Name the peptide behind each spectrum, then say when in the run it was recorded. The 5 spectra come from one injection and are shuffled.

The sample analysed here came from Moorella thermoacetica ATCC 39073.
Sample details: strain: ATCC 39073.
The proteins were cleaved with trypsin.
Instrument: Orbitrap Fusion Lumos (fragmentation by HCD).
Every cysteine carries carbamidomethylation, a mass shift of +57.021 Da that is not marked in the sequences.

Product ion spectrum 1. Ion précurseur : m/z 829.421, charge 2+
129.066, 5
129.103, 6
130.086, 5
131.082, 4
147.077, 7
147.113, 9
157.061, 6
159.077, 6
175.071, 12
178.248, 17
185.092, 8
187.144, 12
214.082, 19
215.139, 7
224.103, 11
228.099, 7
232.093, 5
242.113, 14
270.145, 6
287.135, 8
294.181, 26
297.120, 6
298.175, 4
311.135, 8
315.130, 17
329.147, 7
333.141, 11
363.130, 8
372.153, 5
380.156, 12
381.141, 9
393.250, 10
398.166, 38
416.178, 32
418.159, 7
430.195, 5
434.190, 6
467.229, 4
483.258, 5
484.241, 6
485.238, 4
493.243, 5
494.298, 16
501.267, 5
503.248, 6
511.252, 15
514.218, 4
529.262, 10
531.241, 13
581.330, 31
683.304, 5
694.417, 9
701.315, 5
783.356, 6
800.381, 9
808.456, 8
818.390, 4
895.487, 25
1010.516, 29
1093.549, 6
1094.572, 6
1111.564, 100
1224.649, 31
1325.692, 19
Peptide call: SSGTTITDSNISTVFK
Confidence: confident
Peak assignments: y10 (1111.564) | b5-H2O (416.178) | y5 (581.330) | y11 (1224.649) | y9 (1010.516) | y2 (294.181) | y8 (895.487) | b3-H2O (214.082) | y12 (1325.692) | b4-H2O (315.130) | y4 (494.298) | int(TI-CO) (187.144) | b2 (175.071) | b4 (333.141) | b6-H2O (529.262) | y3 (393.250) | y1 (147.113) | y6 (694.417) | y7 (808.456) | int(TI) (215.139) | int(TDSN) (418.159) | a2 (147.077) | y1-H2O (129.103) | y10-H2O (1093.549) | b2-H2O (157.061) | b5 (434.190) | int(GT) (159.077) | y1-NH3 (130.086) | int(DSNI) (430.195) | b3 (232.093) | int(GT-CO) (131.082)
RT: 66.3 min

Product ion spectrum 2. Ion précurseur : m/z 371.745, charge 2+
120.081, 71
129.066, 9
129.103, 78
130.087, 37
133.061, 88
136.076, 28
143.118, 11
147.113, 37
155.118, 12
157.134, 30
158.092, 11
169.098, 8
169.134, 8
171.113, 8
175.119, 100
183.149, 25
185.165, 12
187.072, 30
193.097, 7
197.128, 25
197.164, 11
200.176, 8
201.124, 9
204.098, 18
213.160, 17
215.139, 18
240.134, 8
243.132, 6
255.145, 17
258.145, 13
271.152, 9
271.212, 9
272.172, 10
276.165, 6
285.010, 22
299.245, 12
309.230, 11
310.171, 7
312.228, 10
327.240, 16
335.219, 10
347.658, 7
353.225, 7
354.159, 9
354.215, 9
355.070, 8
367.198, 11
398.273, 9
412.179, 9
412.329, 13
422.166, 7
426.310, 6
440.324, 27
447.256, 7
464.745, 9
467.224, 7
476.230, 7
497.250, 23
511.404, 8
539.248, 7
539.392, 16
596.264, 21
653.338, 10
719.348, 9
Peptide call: KVVIVAN
Confidence: fairly confident
Peak assignments: y1 (133.061) | y2-NH3 (187.072) | b4 (440.324) | y2 (204.098) | b3 (327.240) | b5 (539.392) | a4 (412.329) | a3 (299.245) | b3-H2O (309.230) | int(VVI) (312.228) | a2 (200.176)
RT: 17.1 min

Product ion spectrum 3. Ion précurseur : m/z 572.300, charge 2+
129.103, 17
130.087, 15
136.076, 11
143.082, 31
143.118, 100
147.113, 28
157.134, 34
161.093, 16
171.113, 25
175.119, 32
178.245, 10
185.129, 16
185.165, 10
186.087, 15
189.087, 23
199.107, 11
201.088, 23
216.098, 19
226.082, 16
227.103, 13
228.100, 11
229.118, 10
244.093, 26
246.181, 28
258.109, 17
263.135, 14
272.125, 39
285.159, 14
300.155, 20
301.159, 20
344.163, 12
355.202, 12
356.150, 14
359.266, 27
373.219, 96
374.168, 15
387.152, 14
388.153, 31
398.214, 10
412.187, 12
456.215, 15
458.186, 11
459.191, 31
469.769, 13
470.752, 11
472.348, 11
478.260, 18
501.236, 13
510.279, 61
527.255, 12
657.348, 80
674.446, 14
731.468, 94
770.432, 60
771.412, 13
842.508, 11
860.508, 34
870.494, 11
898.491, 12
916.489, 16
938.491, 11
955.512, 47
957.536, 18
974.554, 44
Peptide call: STGQLFHPTR
Confidence: confident
Peak assignments: y3 (373.219) | y5 (657.348) | y4 (510.279) | y6 (770.432) | y8 (955.512) | y1 (175.119) | b2 (189.087) | y8 2+ (478.260) | a2 (161.093) | b4 (374.168) | y7 (898.491) | y8-NH3 (938.491) | b3-H2O (228.100)
RT: 40.3 min

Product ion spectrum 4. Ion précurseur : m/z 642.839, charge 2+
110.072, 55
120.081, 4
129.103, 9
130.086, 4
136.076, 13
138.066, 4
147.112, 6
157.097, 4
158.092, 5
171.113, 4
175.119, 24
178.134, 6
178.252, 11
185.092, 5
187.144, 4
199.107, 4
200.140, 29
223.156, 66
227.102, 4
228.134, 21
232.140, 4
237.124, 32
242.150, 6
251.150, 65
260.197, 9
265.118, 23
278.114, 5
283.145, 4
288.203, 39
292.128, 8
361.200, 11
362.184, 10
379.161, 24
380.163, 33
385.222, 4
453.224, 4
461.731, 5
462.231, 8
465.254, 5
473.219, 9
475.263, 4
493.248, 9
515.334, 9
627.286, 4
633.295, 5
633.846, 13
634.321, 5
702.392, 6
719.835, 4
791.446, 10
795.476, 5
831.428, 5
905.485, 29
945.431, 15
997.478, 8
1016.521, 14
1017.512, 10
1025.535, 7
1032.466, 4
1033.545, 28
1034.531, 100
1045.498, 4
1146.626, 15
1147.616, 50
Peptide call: HLQ[+0.9840]NFELNLR
Confidence: fairly confident
Alternatives: HLQN[+0.9840]FELNLR - doubtful
Peak assignments, assuming the first: y8 (1034.531) | a2 (223.156) | b2 (251.150) | imm. H (110.072) | y9 (1147.616) | y2 (288.203) | int(LN-CO) (200.140) | y7 (905.485) | y1 (175.119) | int(LN) (228.134) | y8-H2O (1016.521) | y6 (791.446) | b3-H2O (362.184) | y8-NH3 (1017.512) | y4 (515.334) | b8 (997.478) | prec-NH3 2+ (634.321) | y1-NH3 (158.092) | imm. F (120.081) | y3-NH3 (385.222)
RT: 54.7 min

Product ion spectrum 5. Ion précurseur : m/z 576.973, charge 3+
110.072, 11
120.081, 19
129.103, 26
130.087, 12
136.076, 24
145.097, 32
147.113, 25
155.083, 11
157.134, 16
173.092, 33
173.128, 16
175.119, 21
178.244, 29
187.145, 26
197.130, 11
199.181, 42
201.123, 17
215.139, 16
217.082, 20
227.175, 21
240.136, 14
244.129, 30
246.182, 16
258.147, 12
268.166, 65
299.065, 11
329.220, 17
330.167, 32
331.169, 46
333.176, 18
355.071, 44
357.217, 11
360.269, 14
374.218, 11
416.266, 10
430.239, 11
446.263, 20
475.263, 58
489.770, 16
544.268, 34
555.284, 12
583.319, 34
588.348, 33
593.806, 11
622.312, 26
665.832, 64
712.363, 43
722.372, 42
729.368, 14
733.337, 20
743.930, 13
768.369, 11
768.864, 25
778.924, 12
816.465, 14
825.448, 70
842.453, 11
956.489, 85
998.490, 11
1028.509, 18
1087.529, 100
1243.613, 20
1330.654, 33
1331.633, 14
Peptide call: ATILSGVMMLEHLGEK
Confidence: confident
Peak assignments: y9 (1087.529) | y8 (956.489) | y7 (825.448) | b3-H2O (268.166) | y12 2+ (665.832) | y6 (712.363) | y13 2+ (722.372) | int(IL-CO) (199.181) | y9 2+ (544.268) | y5 (583.319) | y12 (1330.654) | b2 (173.092) | a2 (145.097) | int(SGV) (244.129) | y1-H2O (129.103) | int(TI-CO) (187.145) | y11 2+ (622.312) | y1 (147.113) | int(IL) (227.175) | y4 (446.263) | y11 (1243.613) | y3 (333.176) | int(LS) (201.123) | int(LS-CO) (173.128) | int(TI) (215.139) | y2-H2O (258.147) | y14 2+ (778.924) | y1-NH3 (130.087) | int(LSGV) (357.217) | imm. H (110.072) | b2-H2O (155.083) | y10 2+ (593.806) | int(TI-H2O) (197.130)
RT: 101.2 min